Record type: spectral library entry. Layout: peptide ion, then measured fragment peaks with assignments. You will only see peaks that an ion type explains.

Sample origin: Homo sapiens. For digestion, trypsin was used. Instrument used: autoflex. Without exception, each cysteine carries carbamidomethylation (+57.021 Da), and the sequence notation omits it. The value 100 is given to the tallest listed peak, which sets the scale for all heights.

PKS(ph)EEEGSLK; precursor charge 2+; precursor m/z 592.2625
404.255 | 4 [y4]; 462.675 | 4 [b8(2+)]; 494.747 | 11 [y9-H3PO4(2+)]; 519.214 | 5 [b9(2+)]; 533.292 | 12 [y5]
543.275 | 100 [parent-H3PO4(2+)]; 543.735 | 18 [y9(2+)]; 583.253 | 10 [parent-H2O(2+)]; 583.745 | 11 [parent-NH3(2+)]; 662.337 | 10 [y6]
791.378 | 11 [y7]; 837.296 | 5 [b7]; 860.394 | 54 [y8-H3PO4]; 906.323 | 7 [b8-H2O]; 939.442 | 6 [b9-H3PO4]
958.375 | 31 [y8]; 988.495 | 12 [y9-H3PO4]
ID confidence: high, 99%

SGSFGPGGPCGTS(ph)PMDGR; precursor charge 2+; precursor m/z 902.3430
232.140 | 8 [y2]; 347.165 | 9 [y3]; 418.168 | 21 [b5-H2O]; 436.179 | 14 [b5]; 533.232 | 7 [b6]
572.245 | 12 [b7-H2O]; 575.258 | 68 [y5]; 579.212 | 6 [y10(2+)]; 590.250 | 9 [b7]; 629.269 | 23 [b8-H2O]
635.769 | 17 [y13-H3PO4(2+)]; 644.281 | 15 [y6-H3PO4]; 647.276 | 28 [b8]; 664.278 | 11 [y14-H3PO4(2+)]; 675.760 | 6 [y13-H2O(2+)]
684.756 | 81 [y13(2+)]; 704.258 | 11 [y14-H2O(2+)]; 713.265 | 100 [y14(2+)]; 742.255 | 30 [y6]; 745.333 | 10 [y7-H3PO4]
786.801 | 32 [y15(2+)]; 802.349 | 17 [y8-H3PO4]; 843.297 | 9 [y7]; 853.359 | 25 [parent-H3PO4(2+)]; 893.339 | 14 [parent-H2O(2+)]
900.328 | 32 [y8]; 961.370 | 6 [b11]; 1059.438 | 7 [y10-H3PO4]; 1060.356 | 10 [y9]; 1062.441 | 9 [b12]
1157.410 | 32 [y10]; 1214.434 | 13 [y11]; 1271.454 | 7 [y12]; 1368.506 | 9 [y13]; 1369.507 | 10 [y13+i]
1425.518 | 6 [y14]
ID confidence: high, 99%